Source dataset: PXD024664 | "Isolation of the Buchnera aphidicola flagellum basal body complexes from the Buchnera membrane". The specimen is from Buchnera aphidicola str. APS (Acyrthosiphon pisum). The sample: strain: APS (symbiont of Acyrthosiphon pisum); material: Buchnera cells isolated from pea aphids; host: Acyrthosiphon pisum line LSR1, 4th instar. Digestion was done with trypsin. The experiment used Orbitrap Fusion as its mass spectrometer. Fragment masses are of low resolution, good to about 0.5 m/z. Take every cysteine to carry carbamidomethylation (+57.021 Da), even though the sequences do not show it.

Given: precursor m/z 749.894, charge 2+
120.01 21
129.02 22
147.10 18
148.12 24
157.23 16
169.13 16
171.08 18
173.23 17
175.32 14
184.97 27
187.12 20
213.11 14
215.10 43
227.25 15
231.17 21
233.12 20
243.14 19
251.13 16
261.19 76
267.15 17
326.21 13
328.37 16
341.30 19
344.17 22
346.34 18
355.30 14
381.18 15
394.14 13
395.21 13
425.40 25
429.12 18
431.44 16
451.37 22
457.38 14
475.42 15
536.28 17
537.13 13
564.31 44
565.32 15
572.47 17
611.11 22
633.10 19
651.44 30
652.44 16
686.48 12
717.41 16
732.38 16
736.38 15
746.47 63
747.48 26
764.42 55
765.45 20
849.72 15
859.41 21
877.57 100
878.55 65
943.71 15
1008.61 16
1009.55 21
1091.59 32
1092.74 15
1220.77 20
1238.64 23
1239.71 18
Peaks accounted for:
148.12 → y1 +E
261.19 → y2 +L
451.37 → b4
564.31 → b5 +L
651.44 → b6 +S
764.42 → b7 +L
877.57 → b8 +I
1008.61 → b9 +M
1238.64 → b11 +TE
243.14 → y2-H2O
717.41 → y6-H2O
746.47 → b7-H2O
1091.59 → b10-H2O
157.23 → a2
536.28 → a5
565.32 → b5 M+1
652.44 → b6 M+1
747.48 → b7-H2O M+1
765.45 → b7 M+1
878.55 → b8 M+1
1092.74 → b10-H2O M+1
1239.71 → b11 M+1
Call: AIEHLSLIMTELE
Est. probability: 99%
Formula: C66H111N15O22S
Explained intensity: 49%
Cleavages seen: 8 of 12
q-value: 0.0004
Protein: Phosphocarrier protein HPr (ptsH, Q9WXI5)
Residues the ladder does not order: A1-H4, T10-E11